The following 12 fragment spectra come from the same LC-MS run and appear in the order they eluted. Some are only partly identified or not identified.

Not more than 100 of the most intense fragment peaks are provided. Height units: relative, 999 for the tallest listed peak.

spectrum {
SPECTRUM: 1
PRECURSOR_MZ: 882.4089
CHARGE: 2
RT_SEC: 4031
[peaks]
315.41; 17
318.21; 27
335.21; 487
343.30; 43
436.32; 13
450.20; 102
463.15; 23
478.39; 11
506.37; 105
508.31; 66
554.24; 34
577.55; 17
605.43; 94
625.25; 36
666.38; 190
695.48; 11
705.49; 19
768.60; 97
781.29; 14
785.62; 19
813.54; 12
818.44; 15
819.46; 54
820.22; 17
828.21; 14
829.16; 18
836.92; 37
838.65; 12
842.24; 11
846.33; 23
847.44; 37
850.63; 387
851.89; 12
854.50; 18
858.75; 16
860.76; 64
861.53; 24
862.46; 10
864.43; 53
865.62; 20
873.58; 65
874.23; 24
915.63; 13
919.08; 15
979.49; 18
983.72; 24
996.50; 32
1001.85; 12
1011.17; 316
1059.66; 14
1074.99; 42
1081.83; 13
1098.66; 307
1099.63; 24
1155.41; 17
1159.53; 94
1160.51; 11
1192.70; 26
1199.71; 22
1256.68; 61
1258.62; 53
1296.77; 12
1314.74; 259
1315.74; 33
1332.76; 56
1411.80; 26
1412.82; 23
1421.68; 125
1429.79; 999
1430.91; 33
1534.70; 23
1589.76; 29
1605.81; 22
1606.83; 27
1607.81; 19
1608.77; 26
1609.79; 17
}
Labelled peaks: y2 +C[Carbamidomethyl]R 335.21; y3 +N[Deamidated] 450.20; y5 +TD 666.38; y8 +NTD 996.50; y9 +Y 1159.53; y10 +V 1258.62; y11 +Y 1421.68; b1 +[TMT6plex]-L 343.30; b2 +Y 506.37; b3 +V 605.43; b4 +Y 768.60; b6 +NT 983.72; b7 +D 1098.66; b8 +T 1199.71; b9 +D 1314.74; b10 +N[Deamidated] 1429.79; b11 +C[Carbamidomethyl] 1589.76; y2-NH3 318.21; y7-H2O 864.43; b9-H2O 1296.77; b10-H2O 1411.80; precursor-H2O++ 873.58; b7 iso1 1099.63; y9 iso1 1160.51; b9 iso1 1315.74; b10 iso1 1430.91
Proposed sequence: [TMT6plex]-LYVYNTDTDN[Deamidated]C[Carbamidomethyl]R 0.99

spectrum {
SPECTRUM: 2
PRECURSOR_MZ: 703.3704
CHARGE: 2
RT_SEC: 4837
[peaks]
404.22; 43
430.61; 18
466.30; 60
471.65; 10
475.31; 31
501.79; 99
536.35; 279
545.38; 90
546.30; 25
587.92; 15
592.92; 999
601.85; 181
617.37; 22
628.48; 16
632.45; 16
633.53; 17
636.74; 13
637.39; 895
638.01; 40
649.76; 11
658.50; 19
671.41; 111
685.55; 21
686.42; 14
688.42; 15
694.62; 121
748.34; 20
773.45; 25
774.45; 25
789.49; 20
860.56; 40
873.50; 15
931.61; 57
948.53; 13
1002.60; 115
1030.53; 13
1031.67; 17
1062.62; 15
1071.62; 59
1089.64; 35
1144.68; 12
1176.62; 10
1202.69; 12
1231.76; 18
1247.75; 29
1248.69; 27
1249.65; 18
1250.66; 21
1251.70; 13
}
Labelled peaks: y4 404.22; y5 +A 475.31; y7 +AA 617.37; b5 789.49; b6 +A 860.56; b7 +A 931.61; b8 +A 1002.60; b10 +SI 1202.69; precursor-H2O++ 694.62
Proposed sequence: [TMT6plex]-SQNVMAAASIAN 0.90

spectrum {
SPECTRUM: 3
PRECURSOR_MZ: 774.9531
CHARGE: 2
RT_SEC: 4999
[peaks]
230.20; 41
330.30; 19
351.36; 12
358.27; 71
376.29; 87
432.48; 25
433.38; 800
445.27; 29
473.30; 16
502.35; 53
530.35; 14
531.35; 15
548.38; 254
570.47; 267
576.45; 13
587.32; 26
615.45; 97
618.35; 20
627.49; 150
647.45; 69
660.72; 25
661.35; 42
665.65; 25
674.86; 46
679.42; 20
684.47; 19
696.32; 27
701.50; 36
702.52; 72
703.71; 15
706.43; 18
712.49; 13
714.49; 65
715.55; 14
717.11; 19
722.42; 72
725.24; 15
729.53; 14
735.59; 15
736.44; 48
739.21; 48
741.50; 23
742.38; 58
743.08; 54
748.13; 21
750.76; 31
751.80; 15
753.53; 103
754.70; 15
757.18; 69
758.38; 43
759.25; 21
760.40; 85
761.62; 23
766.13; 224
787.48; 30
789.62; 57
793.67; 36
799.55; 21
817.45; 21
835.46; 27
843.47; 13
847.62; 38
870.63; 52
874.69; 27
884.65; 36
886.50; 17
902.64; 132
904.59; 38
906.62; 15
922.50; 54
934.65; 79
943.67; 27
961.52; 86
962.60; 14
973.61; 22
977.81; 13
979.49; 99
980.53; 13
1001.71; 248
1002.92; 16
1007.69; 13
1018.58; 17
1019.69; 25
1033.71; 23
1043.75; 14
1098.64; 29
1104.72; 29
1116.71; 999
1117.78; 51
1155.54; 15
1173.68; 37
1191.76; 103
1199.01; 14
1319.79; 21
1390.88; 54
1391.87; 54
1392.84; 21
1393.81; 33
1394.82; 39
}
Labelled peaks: y1 +K[TMT6plex] 376.29; y2 +G 433.38; y3 +N[Deamidated] 548.38; y4 +V 647.45; y5 +L 760.40; y6 +S 847.62; y7 +S 934.65; y9 +GL 1104.72; y10 +S 1191.76; b1 +[TMT6plex]-Q 358.27; b2 +S 445.27; b3 +G 502.35; b4 +L 615.45; b5 +S 702.52; b6 +S 789.62; b7 +L 902.64; b8 +V 1001.71; b9 +N[Deamidated] 1116.71; b10 +G 1173.68; b7-H2O 884.65; b9-H2O 1098.64; precursor-H2O++ 766.13; b5 iso1 703.71; b9 iso1 1117.78
Proposed sequence: [TMT6plex]-QSGLSSLVN[Deamidated]GK[TMT6plex] 0.99

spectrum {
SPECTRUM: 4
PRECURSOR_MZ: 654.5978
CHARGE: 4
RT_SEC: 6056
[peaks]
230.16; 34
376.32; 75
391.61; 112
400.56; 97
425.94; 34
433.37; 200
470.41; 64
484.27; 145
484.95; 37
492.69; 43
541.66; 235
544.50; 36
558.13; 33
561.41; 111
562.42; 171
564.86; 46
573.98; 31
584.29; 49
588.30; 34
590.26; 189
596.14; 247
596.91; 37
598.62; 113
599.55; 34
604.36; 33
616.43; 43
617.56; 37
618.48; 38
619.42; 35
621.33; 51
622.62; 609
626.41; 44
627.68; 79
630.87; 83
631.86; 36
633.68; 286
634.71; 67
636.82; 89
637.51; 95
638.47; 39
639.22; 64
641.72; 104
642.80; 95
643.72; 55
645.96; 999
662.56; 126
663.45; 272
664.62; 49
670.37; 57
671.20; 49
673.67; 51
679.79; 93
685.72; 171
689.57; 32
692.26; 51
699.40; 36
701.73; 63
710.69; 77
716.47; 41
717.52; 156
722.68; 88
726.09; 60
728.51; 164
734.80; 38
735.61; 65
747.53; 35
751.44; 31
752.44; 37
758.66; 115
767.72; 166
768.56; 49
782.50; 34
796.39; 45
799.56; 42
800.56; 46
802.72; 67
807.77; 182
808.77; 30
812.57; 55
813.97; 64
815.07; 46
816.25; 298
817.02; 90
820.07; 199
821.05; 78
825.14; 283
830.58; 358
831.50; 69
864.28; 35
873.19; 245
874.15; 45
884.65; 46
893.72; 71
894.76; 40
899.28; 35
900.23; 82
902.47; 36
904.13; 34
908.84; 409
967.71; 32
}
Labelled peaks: y1 +K[TMT6plex] 376.32; y2 +G 433.37; y3 +Q 561.41; y4 +T 662.56; y5 +H 799.56; y5++ 400.56; y10++ 645.96; y12++ +NE 767.72; y13++ +N[Deamidated] 825.14; y14+++ +H 596.14; b3 +[TMT6plex]-LC[Carbamidomethyl]L 616.43; b4 +T 717.52; b5 +L 830.58; b6 +H 967.71; b6++ 484.27; b9++ +N[Deamidated]NE 663.45; b14++ 908.84; b14-H2O++ 900.23; y18+++ or y12-H2O++ 758.66; b5 iso1 831.50
Proposed sequence: [TMT6plex]-LC[Carbamidomethyl]LTLHN[Deamidated]NEGSYLAHTQGK[TMT6plex] 0.55 / [TMT6plex]-LC[Carbamidomethyl]LTLHNN[Deamidated]EGSYLAHTQGK[TMT6plex] 0.30 / [TMT6plex]-LC[Carbamidomethyl]LTLHNNEGSYLAHTQ[Deamidated]GK[TMT6plex] 0.15
The doubt is over which residue is modified.

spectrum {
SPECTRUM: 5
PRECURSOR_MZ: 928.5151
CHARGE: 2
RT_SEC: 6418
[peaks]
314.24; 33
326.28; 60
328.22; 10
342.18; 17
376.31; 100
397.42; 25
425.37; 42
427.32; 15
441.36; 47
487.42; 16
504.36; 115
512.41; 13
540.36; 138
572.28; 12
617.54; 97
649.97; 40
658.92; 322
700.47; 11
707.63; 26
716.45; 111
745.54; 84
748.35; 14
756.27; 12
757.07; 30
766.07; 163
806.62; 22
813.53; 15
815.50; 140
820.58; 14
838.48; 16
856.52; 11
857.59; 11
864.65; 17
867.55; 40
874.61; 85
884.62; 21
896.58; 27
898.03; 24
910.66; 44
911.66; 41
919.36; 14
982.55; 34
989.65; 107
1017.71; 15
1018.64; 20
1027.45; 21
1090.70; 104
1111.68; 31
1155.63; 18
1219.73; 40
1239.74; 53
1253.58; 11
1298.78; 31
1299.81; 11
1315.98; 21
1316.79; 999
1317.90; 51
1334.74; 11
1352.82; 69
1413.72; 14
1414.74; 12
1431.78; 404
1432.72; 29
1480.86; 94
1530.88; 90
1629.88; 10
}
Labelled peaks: y1 +K[TMT6plex] 376.31; y2 +Q 504.36; y3 +L 617.54; y4 +Q 745.54; y5 +E 874.61; y6 +D 989.65; y7 +T 1090.70; y8 +E 1219.73; y9 +P 1316.79; y9++ 658.92; y10 +D 1431.78; y10++ 716.45; y11 +V 1530.88; y11++ 766.07; y12++ +V 815.50; b3 +LLV 326.28; b4 +V 425.37; b5 +D 540.36; b8 +PET 867.55; b9 +D 982.55; b10 +E 1111.68; b11 +Q 1239.74; b12 +L 1352.82; b13 +Q 1480.86; y9-H2O 1298.78; y9-H2O++ 649.97; y11-H2O++ 757.07; y12-H2O++ 806.62; b12-H2O 1334.74; a4 397.42; y9 iso1 1317.90; y10 iso1 1432.72
Proposed sequence: LLVVDPETDEQLQK[TMT6plex] 0.99

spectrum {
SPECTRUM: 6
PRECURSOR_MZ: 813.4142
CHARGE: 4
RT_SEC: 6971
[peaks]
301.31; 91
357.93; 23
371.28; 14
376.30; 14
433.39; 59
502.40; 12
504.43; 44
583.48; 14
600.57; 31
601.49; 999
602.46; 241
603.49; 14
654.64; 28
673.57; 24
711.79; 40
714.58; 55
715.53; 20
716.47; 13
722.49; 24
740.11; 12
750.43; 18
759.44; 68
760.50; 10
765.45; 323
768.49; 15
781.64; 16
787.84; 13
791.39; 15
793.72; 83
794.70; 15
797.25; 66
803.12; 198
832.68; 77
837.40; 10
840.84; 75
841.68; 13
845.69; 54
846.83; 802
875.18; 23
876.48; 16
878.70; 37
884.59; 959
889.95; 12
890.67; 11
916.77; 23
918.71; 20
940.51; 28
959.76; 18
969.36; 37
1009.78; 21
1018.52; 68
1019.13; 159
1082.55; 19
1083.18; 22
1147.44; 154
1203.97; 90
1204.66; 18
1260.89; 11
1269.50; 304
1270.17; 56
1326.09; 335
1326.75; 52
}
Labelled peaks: y2 +GK[TMT6plex] 433.39; y3 +A 504.43; y4 +P 601.49; y4++ 301.31; y5 +I 714.58; y5++ 357.93; y6 +M 845.69; b11++ 654.64; b19++ 1018.52; b21++ +QE 1147.44; b22++ +I 1203.97; b23++ +M 1269.50; b24++ +I 1326.09; y4 iso1 602.46; y5 iso1 715.53
Proposed sequence: [TMT6plex]-GGPPGQFHDNAN[Deamidated]GGQNGTVQEIMIPAGK[TMT6plex] 0.55 / [TMT6plex]-GGPPGQFHDNANGGQN[Deamidated]GTVQEIMIPAGK[TMT6plex] 0.15 / [TMT6plex]-GGPPGQFHDN[Deamidated]ANGGQNGTVQEIMIPAGK[TMT6plex] 0.15 / [TMT6plex]-GGPPGQ[Deamidated]FHDNANGGQNGTVQEIMIPAGK[TMT6plex] 0.05
The doubt is over which residue is modified.

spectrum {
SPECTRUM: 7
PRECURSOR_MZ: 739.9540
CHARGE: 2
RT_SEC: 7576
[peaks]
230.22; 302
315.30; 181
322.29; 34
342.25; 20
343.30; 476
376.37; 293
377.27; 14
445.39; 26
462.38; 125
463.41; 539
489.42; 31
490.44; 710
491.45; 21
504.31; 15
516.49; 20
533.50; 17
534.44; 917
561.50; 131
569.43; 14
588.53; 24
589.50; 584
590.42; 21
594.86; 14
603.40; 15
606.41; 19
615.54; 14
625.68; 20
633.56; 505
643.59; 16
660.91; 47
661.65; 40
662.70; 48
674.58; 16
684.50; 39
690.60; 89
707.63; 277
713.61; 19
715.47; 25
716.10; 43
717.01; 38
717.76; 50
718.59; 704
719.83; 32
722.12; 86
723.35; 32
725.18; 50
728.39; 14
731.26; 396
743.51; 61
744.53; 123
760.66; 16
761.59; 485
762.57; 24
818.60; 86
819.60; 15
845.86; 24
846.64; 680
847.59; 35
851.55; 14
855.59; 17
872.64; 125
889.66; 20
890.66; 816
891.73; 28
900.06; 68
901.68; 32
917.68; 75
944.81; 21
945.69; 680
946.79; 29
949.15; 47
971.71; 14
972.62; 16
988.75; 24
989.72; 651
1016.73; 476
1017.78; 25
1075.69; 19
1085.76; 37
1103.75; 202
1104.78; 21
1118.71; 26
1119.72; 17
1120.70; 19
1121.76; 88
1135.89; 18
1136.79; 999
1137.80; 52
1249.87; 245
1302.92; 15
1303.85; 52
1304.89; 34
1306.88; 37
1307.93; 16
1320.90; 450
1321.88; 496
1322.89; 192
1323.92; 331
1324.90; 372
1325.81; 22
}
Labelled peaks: y1 +K[TMT6plex] 376.37; y2 +S 463.41; y3 +A 534.44; y4 +V 633.56; y5 +Q 761.59; y6 +E 890.66; y7 +V 989.72; y8 +F 1136.79; b1 +[TMT6plex]-L 343.30; b2 +F 490.44; b3 +V 589.50; b4 +E 718.59; b5 +Q 846.64; b6 +V 945.69; b7 +A 1016.73; b8 +S 1103.75; y2-H2O 445.39; y3-H2O 516.49; y5-H2O 743.51; y5-NH3 744.53; y6-H2O 872.64; y8-H2O 1118.71; b8-H2O 1085.76; a1 315.30; a2 462.38; a3 561.50; a4 690.60; a5 818.60; a6 917.68; a7 988.75; precursor-H2O++ 731.26; y1 iso1 377.27; b2 iso1 491.45; b3 iso1 590.42; y5 iso1 762.57; b5 iso1 847.59; y6 iso1 891.73; b6 iso1 946.79; b7 iso1 1017.78; b8 iso1 1104.78; y8 iso1 1137.80
Proposed sequence: [TMT6plex]-LFVEQVASK[TMT6plex] 0.99

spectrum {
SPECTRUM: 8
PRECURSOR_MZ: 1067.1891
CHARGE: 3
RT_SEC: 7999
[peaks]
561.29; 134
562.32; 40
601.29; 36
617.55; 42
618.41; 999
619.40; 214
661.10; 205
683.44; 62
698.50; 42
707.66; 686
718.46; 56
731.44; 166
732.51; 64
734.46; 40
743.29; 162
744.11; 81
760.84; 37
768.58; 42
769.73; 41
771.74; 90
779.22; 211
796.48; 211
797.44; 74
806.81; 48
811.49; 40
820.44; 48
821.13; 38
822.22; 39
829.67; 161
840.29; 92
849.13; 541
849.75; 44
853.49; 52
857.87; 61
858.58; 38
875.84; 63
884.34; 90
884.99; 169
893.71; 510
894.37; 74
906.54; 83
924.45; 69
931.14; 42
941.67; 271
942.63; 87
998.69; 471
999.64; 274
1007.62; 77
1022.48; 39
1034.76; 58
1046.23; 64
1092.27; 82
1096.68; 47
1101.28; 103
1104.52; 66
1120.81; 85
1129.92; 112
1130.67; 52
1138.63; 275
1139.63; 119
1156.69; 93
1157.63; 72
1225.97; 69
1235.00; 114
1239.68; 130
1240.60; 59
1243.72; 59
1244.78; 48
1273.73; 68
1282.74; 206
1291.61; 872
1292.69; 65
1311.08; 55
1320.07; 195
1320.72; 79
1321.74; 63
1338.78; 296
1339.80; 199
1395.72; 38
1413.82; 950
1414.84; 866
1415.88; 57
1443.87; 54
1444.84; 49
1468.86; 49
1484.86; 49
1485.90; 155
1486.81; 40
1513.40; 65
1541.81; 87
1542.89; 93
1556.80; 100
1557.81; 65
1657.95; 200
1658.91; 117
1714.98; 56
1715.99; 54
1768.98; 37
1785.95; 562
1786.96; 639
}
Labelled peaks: y5 561.29; y6 +G 618.41; y7 +L 731.44; y9 +PL 941.67; y10 +G 998.69; y12 +SA 1156.69; y14 +PC[Carbamidomethyl] 1413.82; y14++ 707.66; y15 +A 1484.86; y15++ 743.29; y16 +G 1541.81; y16++ 771.74; y17++ +T 822.22; y19++ +M[Oxidation]A 931.14; y22++ +MTV 1096.68; b4 617.55; b5 +T 718.46; b7 +ST 906.54; b8 +T 1007.62; b9 +M 1138.63; b10 +T 1239.68; b11 +V 1338.78; b12 +M[Oxidation] 1485.90; b13 +A 1556.80; b13++ 779.22; b14 +T 1657.95; b14++ 829.67; b15 +G 1714.98; b16 +A 1785.95; b16++ 893.71; b20++ 1101.28; b21++ +G 1129.92; b23++ +PL 1235.00; b25++ +LG 1320.07; b11-H2O 1320.72; b15-H2O++ 849.13; b20-H2O++ 1092.27; b21-H2O++ 1120.81; y26++ or b24++ 1291.61; y5 iso1 562.32; y6 iso1 619.40; y7 iso1 732.51; y9 iso1 942.63; y10 iso1 999.64; y12 iso1 1157.63; b10 iso1 1240.60; b11 iso1 1339.80; y14 iso1 1414.84; b12 iso1 1486.81; y16 iso1 1542.89; b13 iso1 1557.81; b14 iso1 1658.91; b15 iso1 1715.99; b16 iso1 1786.96
Proposed sequence: [TMT6plex]-QTSATSTTMTVM[Oxidation]ATGAPC[Carbamidomethyl]SAGPLLGPSMAR picked at isotope +1 0.98

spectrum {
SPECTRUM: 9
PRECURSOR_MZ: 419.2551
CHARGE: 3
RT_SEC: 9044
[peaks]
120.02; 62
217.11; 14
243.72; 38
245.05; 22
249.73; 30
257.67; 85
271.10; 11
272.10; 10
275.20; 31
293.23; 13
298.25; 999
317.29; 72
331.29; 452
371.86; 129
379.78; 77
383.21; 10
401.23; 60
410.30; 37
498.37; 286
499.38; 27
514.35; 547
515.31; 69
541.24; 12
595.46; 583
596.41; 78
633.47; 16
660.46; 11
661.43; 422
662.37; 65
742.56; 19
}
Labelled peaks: y3 +LLR 401.23; y4 +P 498.37; y4++ 249.73; y5 +P 595.46; y5++ 298.25; y6 +F 742.56; y6++ 371.86; b2 +[TMT6plex]-FH 514.35; b2++ 257.67; b3 +F 661.43; b3++ 331.29; b4++ +P 379.78; imm F 120.02; y4 iso1 499.38; b2 iso1 515.31; y5 iso1 596.41; b3 iso1 662.37
Proposed sequence: [TMT6plex]-FHFPPLLR 0.99

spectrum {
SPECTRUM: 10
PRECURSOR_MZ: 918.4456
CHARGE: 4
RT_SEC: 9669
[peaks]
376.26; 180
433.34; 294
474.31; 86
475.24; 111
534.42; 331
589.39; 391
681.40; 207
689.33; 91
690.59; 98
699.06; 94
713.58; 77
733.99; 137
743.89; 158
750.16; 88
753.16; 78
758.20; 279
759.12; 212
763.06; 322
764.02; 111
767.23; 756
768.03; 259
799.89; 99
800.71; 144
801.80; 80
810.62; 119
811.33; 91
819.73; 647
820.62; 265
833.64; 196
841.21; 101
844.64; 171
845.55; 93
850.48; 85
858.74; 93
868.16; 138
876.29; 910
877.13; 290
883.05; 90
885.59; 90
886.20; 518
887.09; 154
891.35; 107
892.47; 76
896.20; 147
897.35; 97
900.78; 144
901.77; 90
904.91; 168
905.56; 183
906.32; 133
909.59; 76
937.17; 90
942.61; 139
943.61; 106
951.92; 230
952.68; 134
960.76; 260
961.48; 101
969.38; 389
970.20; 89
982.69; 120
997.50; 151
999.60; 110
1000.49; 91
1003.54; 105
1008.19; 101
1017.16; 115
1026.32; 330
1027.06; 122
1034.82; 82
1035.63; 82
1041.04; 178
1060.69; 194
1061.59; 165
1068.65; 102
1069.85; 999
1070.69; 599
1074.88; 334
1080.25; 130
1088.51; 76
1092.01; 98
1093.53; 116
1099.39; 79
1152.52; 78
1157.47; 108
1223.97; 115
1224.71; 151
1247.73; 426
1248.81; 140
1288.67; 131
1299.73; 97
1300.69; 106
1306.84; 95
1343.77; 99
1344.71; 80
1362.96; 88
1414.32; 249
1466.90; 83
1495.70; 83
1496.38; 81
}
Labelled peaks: y1 +K[TMT6plex] 376.26; y2 +G 433.34; y3 +T 534.42; y4 +M[Oxidation] 681.40; y5 +Y 844.64; y11++ 767.23; b10++ 699.06; b11++ +Q 763.06; b12++ +I 819.73; b13++ +I 876.29; b15++ +GE 969.38; b16++ +N 1026.32; b17++ +S 1069.85; y16++ or b16-H2O++ 1017.16; y7 or b17-H2O++ 1060.69; y5 iso1 845.55
Proposed sequence: [TMT6plex]-DIDHETVVEEQIIGENSPPDYSEYM[Oxidation]TGK[TMT6plex] picked at isotope +1 0.45 / [TMT6plex]-DIDHETVVEEQ[Deamidated]IIGENSPPDYSEYM[Oxidation]TGK[TMT6plex] 0.40 / [TMT6plex]-DIDHETVVEEQIIGEN[Deamidated]SPPDYSEYM[Oxidation]TGK[TMT6plex] 0.15
Deamidation and a 13C precursor both add about 1 Da.

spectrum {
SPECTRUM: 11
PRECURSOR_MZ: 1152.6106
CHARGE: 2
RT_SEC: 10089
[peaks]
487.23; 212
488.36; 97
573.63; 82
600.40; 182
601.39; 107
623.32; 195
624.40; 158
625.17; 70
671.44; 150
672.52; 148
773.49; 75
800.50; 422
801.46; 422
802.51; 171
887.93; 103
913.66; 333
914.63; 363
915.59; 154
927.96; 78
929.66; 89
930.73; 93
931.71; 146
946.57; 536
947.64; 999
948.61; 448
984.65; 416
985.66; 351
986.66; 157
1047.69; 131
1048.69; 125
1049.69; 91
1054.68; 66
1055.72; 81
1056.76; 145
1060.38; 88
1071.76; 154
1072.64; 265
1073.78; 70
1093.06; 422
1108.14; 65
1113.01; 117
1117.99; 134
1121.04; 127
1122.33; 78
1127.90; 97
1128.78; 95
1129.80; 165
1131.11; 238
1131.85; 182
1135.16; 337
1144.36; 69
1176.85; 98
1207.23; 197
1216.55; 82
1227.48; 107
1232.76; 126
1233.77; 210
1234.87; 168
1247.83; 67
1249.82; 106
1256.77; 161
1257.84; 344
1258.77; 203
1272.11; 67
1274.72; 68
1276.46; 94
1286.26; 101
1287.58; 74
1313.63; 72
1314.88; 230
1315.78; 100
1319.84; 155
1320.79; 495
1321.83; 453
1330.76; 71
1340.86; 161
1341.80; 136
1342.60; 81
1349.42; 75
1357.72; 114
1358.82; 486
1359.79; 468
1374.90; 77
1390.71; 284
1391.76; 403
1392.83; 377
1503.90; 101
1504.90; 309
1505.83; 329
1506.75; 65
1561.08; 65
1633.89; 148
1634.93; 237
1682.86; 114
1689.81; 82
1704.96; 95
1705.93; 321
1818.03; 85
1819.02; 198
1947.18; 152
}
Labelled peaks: y5 623.32; y8 +PPE 946.57; y9 +T 1047.69; y10 +Q[Deamidated] 1176.85; y11 +G 1233.77; y12 +S 1320.79; y13 +A 1391.76; y14 +L 1504.90; y15 +E 1633.89; y16 +A 1704.96; y17 +L 1818.03; b2 +[TMT6plex]-EQ 487.23; b3 +L 600.40; b4 +A 671.44; b5 +E 800.50; b6 +L 913.66; b7 +A 984.65; b8 +S 1071.76; b10 +GQ[Deamidated] 1257.84; b11 +T 1358.82; y8-NH3 929.66; y13-NH3 1374.90; b8-NH3 1054.68; b11-H2O 1340.86; a11 1330.76; y11 iso1 1234.87; b10 iso1 1258.77; y12 iso1 1321.83; b11 iso1 1359.79; y13 iso1 1392.83; y14 iso1 1505.83
Proposed sequence: [TMT6plex]-EQLAELASGQ[Deamidated]TPPESFLTR 0.70 / [TMT6plex]-EQLAELASGQTPPESFLTR picked at isotope +1 0.15
Deamidation and a 13C precursor both add about 1 Da.

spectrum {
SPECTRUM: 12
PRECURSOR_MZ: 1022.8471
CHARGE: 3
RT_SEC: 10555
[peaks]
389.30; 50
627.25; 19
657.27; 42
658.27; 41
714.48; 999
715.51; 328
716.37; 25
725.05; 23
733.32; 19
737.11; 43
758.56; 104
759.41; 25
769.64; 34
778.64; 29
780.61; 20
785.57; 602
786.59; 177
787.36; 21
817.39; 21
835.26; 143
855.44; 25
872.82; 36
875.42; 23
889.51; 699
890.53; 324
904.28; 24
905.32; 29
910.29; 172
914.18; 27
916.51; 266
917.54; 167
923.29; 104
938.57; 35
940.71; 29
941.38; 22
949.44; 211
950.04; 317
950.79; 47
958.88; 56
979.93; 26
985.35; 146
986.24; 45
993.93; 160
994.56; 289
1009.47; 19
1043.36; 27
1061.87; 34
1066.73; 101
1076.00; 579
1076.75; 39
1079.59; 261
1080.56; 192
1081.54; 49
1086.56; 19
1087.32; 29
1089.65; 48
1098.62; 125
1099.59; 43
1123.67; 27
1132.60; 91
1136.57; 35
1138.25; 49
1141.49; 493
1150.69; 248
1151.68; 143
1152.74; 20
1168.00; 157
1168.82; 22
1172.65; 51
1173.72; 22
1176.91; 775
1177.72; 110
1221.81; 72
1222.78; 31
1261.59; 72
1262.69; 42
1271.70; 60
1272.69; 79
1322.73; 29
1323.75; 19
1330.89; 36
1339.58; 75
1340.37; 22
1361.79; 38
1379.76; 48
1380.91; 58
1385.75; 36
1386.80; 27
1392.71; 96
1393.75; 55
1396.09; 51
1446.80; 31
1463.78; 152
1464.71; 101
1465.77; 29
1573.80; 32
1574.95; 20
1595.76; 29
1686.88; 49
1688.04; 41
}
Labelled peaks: y3 +ITR 389.30; y6 +PEV 714.48; y7 +A 785.57; y8 +M 916.51; y9 +Y 1079.59; y10 +A 1150.69; y11 +A 1221.81; y12 +T 1322.73; y13 +G 1379.76; y21++ 1089.65; b5 758.56; b6 +M 889.51; b9 +PGE 1172.65; b10 +V 1271.70; b16++ 923.29; b18++ +AA 994.56; b19++ +Y 1076.00; b20++ +M 1141.49; b21++ +A 1176.91; b26++ 1446.80; y13-H2O 1361.79; b17-H2O++ 950.04; y10-H2O or b20-H2O++ 1132.60; y6 iso1 715.51; b5 iso1 759.41; y7 iso1 786.59; b6 iso1 890.53; y8 iso1 917.54; y9 iso1 1080.56; y10 iso1 1151.68; b9 iso1 1173.72; y11 iso1 1222.78; y12 iso1 1323.75
Proposed sequence: [TMT6plex]-NNAQTMPGEVN[Deamidated]STLGTAAYMAPEVITR 0.65 / [TMT6plex]-NNAQTMPGEVNSTLGTAAYMAPEVITR picked at isotope +1 0.20
Deamidation and a 13C precursor both add about 1 Da.

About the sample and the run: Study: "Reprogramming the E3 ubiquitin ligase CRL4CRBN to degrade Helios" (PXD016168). organism=Homo sapiens. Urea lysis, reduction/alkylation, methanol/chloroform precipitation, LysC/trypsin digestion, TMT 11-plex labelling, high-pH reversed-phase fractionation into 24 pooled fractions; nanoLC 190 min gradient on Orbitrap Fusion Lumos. Proteins were digested with trypsin. Acquisition details: instrument Orbitrap Fusion Lumos, fragmentation CID. The fragment scans are low resolution (about ±0.5 m/z).